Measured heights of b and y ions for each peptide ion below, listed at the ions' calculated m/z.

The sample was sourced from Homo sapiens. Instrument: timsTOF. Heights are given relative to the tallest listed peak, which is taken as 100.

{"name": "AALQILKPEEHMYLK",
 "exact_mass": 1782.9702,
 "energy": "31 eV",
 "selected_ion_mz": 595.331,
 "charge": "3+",
 "m_z": [256.166, 384.224, 423.260, 523.752, 587.800, 610.392, 644.342, 691.360, 700.884, 764.913, 820.402, 821.455, 856.974, 949.445, 1046.498, 1287.677],
 "h": [88, 24, 52, 100, 43, 59, 55, 28, 65, 54, 27, 7, 93, 65, 66, 27],
 "ion": ["b(3)", "b(4)", "y(3)", "y(8)++", "y(9)++", "b(6)", "y(10)++", "y(5)", "y(11)++", "y(12)++", "y(6)", "y(13)++", "y(14)++", "y(7)", "y(8)", "y(10)"]}

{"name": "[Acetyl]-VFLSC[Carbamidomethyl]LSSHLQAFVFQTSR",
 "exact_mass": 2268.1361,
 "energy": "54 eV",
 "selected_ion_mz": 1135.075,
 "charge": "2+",
 "m_z": [884.462, 936.450, 955.500, 1083.558, 1314.651],
 "h": [76, 100, 69, 75, 75],
 "ion": ["y(7)", "b(8)", "y(8)", "y(9)", "b(11)"]}

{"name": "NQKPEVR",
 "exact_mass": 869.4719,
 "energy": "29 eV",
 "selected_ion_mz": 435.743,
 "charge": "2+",
 "m_z": [274.187, 403.230, 500.283, 597.299, 628.378, 756.436],
 "h": [14, 19, 100, 17, 25, 11],
 "ion": ["y(2)", "y(3)", "y(4)", "b(5)", "y(5)", "y(6)"]}

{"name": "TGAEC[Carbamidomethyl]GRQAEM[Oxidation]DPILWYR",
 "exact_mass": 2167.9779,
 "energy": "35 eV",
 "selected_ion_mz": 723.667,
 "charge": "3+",
 "m_z": [430.688, 524.262, 530.727, 823.369, 825.906, 905.922, 931.405, 1005.962, 1060.448, 1109.545],
 "h": [26, 38, 77, 100, 56, 56, 89, 83, 76, 9],
 "ion": ["b(8)++", "y(3)", "b(10)++", "b(15)++", "y(13)++", "y(14)++", "b(9)", "y(16)++", "b(10)", "y(8)"]}

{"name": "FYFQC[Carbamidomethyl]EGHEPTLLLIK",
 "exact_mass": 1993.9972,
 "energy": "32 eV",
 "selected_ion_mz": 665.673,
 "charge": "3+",
 "m_z": [260.197, 373.281, 399.278, 769.406, 797.549, 842.940, 875.339, 924.472, 1120.672],
 "h": [38, 77, 45, 71, 83, 100, 71, 69, 81],
 "ion": ["y(2)", "y(3)", "y(7)++", "y(13)++", "y(7)", "y(14)++", "b(6)", "y(15)++", "y(10)"]}

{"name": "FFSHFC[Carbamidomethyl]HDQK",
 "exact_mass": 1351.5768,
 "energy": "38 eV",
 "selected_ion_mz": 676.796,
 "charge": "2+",
 "m_z": [295.144, 527.257, 666.303, 687.288, 826.334, 834.356, 963.393, 971.415, 1058.447, 1078.420],
 "h": [51, 100, 49, 46, 44, 51, 17, 15, 99, 31],
 "ion": ["b(2)", "y(4)", "b(5)", "y(5)", "b(6)", "y(6)", "b(7)", "y(7)", "y(8)", "b(8)"]}

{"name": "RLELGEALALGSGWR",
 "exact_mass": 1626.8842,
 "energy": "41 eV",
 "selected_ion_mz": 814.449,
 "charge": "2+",
 "m_z": [399.235, 505.252, 675.357, 698.383, 746.394, 859.478, 882.504, 930.516, 953.541, 1116.580, 1229.664, 1453.780],
 "h": [68, 100, 22, 34, 24, 48, 76, 35, 44, 20, 53, 40],
 "ion": ["b(3)", "y(4)", "y(6)", "b(6)", "y(7)", "y(8)", "b(8)", "y(9)", "b(9)", "y(11)", "y(12)", "b(14)"]}

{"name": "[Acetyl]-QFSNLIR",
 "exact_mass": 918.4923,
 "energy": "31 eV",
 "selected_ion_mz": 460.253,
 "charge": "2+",
 "m_z": [288.203, 318.145, 401.287, 515.330, 602.362, 632.304, 745.388],
 "h": [52, 53, 26, 32, 100, 47, 6],
 "ion": ["y(2)", "b(2)", "y(3)", "y(4)", "y(5)", "b(5)", "b(6)"]}

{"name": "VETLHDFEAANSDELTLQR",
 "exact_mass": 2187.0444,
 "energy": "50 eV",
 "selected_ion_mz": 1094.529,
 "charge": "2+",
 "m_z": [517.309, 580.309, 695.336, 759.436, 961.495, 1075.538, 1558.666],
 "h": [94, 100, 62, 39, 71, 67, 48],
 "ion": ["y(4)", "b(5)", "b(6)", "y(6)", "y(8)", "y(9)", "b(14)"]}

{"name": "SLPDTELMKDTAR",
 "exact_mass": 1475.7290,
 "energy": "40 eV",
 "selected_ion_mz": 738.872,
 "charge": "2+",
 "m_z": [347.204, 462.231, 590.326, 643.293, 721.366, 834.450, 963.493, 1064.541, 1179.567, 1276.620],
 "h": [64, 32, 46, 60, 100, 42, 50, 13, 18, 30],
 "ion": ["y(3)", "y(4)", "y(5)", "b(6)", "y(6)", "y(7)", "y(8)", "y(9)", "y(10)", "y(11)"]}

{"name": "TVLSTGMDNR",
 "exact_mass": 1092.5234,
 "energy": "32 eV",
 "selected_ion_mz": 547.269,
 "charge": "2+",
 "m_z": [289.162, 314.207, 404.189, 535.229, 592.251, 693.298, 780.331, 893.415, 992.483],
 "h": [26, 72, 68, 36, 43, 35, 69, 100, 38],
 "ion": ["y(2)", "b(3)", "y(3)", "y(4)", "y(5)", "y(6)", "y(7)", "y(8)", "y(9)"]}